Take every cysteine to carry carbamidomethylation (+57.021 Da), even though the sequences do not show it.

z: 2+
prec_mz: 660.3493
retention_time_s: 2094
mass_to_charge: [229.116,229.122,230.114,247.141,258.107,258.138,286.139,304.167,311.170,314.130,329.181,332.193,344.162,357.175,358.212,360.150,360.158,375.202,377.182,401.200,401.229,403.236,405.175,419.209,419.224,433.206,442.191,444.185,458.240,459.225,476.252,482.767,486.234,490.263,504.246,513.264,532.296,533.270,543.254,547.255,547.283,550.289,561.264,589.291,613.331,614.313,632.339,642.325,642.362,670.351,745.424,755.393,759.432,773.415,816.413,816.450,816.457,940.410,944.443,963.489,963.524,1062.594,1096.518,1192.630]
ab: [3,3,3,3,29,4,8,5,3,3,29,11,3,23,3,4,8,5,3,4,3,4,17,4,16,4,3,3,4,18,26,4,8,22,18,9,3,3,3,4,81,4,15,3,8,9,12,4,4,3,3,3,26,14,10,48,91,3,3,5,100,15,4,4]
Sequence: AGEVFGVIGASGAGK (99%)
Mods: none
Chemical formula: C58H94N16O19
Theoretical neutral mass: 1318.6881 Da
Mass error: -3.1 ppm
Share of listed intensity explained: 71%
Backbone bonds with an ion: 8 of 14
Organism: Caulobacter vibrioides
Measured neutral mass: 1318.684 Da
Fragment ions:
| m/z | ion |
|---|---|
| 229.116 | internal EV |
| 230.114 | a3 |
| 258.107 | b3 |
| 286.139 | internal GEV |
| 304.167 | internal VFG |
| 329.181 | a4 |
| 332.193 | y4 |
| 357.175 | b4 |
| 403.236 | internal VFGV |
| 419.224 | y5 |
| 433.206 | internal GEVF |
| 476.252 | a5 |
| 486.234 | b5-H2O |
| 490.263 | y6 |
| 504.246 | b5 |
| 533.270 | a6 |
| 543.254 | b6-H2O |
| 547.283 | y7 |
| 561.264 | b6 |
| 642.325 | b7-H2O |
| 642.362 | y8-H2O |
| 745.424 | a8 |
| 759.432 | y9 |
| 773.415 | b8 |
| 816.457 | y10 |
| 963.524 | y11 |
| 1062.594 | y12 |

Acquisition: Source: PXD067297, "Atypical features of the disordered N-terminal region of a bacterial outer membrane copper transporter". The sample was sourced from Caulobacter vibrioides NA1000. Sample details: strain: NA1000; medium: PYE. The peptides come from proteins digested with trypsin. Run on timsTOF Pro.